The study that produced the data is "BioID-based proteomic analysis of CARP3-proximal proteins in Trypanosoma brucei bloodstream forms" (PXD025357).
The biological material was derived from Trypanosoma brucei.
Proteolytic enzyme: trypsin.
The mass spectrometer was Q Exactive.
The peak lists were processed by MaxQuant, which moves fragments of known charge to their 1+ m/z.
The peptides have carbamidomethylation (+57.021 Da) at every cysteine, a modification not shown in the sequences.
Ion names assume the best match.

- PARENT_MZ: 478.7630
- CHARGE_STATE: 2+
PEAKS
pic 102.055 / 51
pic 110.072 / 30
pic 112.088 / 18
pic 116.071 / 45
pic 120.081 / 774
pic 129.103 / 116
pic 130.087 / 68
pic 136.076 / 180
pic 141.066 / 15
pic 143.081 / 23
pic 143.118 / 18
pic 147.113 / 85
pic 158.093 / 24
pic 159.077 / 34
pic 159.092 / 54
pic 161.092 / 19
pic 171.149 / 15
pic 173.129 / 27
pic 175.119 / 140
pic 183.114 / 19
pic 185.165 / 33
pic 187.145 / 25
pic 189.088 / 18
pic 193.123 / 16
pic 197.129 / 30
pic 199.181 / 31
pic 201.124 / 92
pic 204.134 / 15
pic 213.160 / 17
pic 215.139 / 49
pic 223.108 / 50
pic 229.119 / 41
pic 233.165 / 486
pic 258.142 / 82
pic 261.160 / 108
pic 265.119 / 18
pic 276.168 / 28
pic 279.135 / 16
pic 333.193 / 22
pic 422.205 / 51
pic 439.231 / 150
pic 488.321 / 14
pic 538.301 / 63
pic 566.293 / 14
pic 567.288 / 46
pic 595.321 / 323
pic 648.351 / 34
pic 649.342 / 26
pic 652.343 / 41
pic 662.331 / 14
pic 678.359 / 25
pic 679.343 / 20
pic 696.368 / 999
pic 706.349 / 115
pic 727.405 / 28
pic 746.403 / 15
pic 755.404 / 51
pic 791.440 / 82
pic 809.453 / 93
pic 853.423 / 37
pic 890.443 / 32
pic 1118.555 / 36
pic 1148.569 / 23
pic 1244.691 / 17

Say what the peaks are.
* 112.088 = imm R-NH3
* 120.081 = imm F
* 136.076 = imm Y
* 141.066 = TG-H2O internal
* 158.093 = y1-NH3
* 159.077 = TG internal
* 175.119 = y1
* 187.145 = LT-CO internal
* 197.129 = LT-H2O internal
* 215.139 = LT internal
* 233.165 = a2
* 261.160 = b2
* 265.119 = YT internal
* 276.168 = y2
* 422.205 = y3-NH3
* 439.231 = y3
* 538.301 = y4
* 595.321 = y5
* 678.359 = y6-H2O
* 679.343 = y6-NH3
* 696.368 = y6
* 791.440 = y7-H2O
* 809.453 = y7

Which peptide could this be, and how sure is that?
* FLTGVYTR: near certain, 99%

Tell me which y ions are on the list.
y1, y2, y3, y4, y5, y6 and y7.

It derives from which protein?
COP-coated vesicle membrane protein erv25, putative (Tb10.70.0120, Q38AU2), residues 55 to 62.

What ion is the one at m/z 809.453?
m/z 809.453: y7, the last 7 residues (LTGVYTR), charge 1+.

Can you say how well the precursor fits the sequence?
Taking 478.7636 as the calculated m/z, the error equals -1.3 ppm.